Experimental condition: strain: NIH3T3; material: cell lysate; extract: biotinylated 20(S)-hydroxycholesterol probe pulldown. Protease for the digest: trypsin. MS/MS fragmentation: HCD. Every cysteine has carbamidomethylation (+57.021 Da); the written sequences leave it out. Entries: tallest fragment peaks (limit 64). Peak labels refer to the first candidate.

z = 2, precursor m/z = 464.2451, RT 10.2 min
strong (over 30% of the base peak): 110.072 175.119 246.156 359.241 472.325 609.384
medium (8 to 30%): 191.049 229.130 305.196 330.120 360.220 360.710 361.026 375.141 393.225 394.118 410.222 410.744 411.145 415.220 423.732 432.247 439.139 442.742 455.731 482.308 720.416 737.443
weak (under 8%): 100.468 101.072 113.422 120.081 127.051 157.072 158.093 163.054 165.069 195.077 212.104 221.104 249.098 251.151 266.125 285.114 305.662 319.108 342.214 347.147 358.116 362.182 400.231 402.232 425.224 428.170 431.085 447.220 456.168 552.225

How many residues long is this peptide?
It has 7 residues.

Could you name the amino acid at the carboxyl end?
R = arginine.

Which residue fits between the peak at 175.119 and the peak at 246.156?
The residue mass of alanine (A) is 71.037, which matches the gap of 71.037.

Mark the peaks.
* 101.072 = immonium Q
* 110.072 = immonium H
* 158.093 = y1-NH3
* 163.054 = a1
* 175.119 = y1
* 191.049 = b1
* 229.130 = y2-NH3
* 246.156 = y2
* 251.151 = int. HL
* 266.125 = int. QH
* 305.196 = y5++
* 319.108 = b2
* 342.214 = y3-NH3
* 359.241 = y3
* 360.710 = y6-NH3++
* 428.170 = a3
* 432.247 = precursor-CH4SO++
* 439.139 = b3-NH3
* 455.731 = precursor-NH3++
* 456.168 = b3
* 472.325 = y4
* 552.225 = b4-NH3
* 609.384 = y5
* 720.416 = y6-NH3
* 737.443 = y6

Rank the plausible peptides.
[+43.0058]-M[+15.9949]QHLIAR
Probability: 90%

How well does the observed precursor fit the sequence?
Theoretical m/z = 464.2451, thus error = 0.0 ppm.